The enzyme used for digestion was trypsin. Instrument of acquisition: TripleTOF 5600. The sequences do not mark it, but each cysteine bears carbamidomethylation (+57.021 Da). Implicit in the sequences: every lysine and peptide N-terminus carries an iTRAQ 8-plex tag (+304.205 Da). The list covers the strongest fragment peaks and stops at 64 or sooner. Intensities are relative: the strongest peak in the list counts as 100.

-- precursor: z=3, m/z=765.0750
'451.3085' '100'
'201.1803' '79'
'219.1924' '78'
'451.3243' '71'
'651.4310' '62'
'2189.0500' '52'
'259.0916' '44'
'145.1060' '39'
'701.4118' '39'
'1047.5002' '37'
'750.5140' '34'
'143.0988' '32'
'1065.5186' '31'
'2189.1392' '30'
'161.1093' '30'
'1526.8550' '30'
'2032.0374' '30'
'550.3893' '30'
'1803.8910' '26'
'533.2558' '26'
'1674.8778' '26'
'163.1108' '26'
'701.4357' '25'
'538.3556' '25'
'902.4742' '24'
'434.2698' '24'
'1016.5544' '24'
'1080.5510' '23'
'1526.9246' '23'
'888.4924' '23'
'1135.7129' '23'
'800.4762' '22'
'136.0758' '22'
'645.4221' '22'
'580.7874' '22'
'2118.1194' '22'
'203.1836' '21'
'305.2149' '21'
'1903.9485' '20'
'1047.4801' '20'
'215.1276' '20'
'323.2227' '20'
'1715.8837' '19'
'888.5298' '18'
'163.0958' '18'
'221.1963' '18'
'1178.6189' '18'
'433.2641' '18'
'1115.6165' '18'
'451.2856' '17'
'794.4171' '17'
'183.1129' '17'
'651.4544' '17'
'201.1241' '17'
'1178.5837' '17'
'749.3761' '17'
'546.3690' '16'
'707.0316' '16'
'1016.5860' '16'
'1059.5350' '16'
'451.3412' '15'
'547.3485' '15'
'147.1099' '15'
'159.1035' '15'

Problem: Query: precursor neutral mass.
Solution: Evaluating 3 × (m/z − 1.00728) gives 2292.203 Da.

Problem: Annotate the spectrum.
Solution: {"Y immonium": 136.0758, "y1": 451.3243, "y2": 538.3556, "y3": 701.4118, "b4": 749.3761, "y4": 800.4762, "y6": 1016.5544, "b7-H2O": 1047.5002, "b7": 1065.5186, "y7": 1115.6165, "b8": 1178.5837, "y11-H2O": 1526.8550}

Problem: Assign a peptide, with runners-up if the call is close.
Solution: NTDNSQTLVSEVYSK
Match probability: 99%

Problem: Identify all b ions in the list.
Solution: b4, b7 and b8.

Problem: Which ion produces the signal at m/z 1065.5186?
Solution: The ion b7 accounts for m/z 1065.5186: the first 7 residues (NTDNSQT), charge 1+.